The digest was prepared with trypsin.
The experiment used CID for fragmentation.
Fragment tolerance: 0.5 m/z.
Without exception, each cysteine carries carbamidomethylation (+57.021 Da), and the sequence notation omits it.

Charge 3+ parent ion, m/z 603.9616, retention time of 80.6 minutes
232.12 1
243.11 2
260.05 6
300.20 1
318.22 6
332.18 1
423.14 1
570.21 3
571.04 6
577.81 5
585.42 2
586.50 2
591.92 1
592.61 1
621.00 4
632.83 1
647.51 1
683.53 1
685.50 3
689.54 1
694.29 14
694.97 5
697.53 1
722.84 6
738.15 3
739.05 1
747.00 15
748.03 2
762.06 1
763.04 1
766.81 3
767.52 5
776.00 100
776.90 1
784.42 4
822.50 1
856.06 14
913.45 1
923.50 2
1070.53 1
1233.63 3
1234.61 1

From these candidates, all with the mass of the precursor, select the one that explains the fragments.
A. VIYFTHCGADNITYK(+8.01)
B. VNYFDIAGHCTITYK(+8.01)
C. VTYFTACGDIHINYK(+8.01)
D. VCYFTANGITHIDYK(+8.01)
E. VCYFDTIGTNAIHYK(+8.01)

Choose D, VCYFTANGITHIDYK(+8.01).

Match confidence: confident
Explained peaks: {"260.05": "b2", "318.22": "y2", "570.21": "b4", "571.04": "y14^3+", "621.00": "y11^2+", "685.50": "y12-18^2+", "694.29": "y12^2+", "747.00": "b13^2+", "766.81": "y13-18^2+", "776.00": "y13^2+", "784.42": "y6", "856.06": "y14^2+"}